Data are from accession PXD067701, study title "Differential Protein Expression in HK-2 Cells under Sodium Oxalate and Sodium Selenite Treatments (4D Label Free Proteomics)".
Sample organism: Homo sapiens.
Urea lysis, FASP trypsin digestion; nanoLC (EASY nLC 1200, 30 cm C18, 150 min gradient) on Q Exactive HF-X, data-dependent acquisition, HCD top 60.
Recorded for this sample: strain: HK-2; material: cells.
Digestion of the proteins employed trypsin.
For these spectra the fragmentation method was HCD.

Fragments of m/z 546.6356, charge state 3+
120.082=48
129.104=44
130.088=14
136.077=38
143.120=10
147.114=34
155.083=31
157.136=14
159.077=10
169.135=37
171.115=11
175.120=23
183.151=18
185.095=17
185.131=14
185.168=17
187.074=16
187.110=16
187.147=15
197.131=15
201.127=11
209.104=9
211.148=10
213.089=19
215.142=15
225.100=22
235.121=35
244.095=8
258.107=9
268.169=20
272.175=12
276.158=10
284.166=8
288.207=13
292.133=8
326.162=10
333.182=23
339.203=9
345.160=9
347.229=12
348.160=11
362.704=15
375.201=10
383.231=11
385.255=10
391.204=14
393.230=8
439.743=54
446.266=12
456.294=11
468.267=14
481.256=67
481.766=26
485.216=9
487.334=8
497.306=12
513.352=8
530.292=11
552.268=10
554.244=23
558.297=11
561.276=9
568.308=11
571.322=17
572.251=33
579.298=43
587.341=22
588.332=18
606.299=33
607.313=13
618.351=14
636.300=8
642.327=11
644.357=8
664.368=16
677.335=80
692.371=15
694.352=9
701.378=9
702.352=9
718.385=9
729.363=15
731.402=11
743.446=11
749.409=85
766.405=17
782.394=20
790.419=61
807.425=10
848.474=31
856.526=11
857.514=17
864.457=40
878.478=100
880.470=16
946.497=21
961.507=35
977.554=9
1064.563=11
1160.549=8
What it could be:
* HALAEGLGVIAC(+57.02)IGEK | very high
Molecular formula: C71H120N20O22S | Calculated mass: 1636.8607 Da | Precursor mass error: +14.8 ppm | Backbone bonds with an ion: 12 of 15 | Protein: Triosephosphate isomerase (TPI1, P60174) | Location: 116-131 | Taxon: Homo sapiens | Measured neutral mass: 1636.885 Da | Peptide ends: one end was not made by the enzyme | Order not shown by the fragments: H1-A2, L3-A4, E5-G6
Fragment matches: 129.104 is y1-H2O; 130.088 is y1-NH3; 147.114 is y1; 209.104 is b2; 276.158 is y2; 333.182 is y3; 345.160 is int(IAC(+57.02)); 375.201 is b8^2; 393.230 is b4; 446.266 is y4; 530.292 is y10^2; 561.276 is b6-H2O; 579.298 is b6; 606.299 is y5; 644.357 is b13-H2O^2; 677.335 is y6; 692.371 is b7; 731.402 is b8-H2O; 749.409 is b8; 790.419 is y7; 848.474 is b9; 946.497 is y9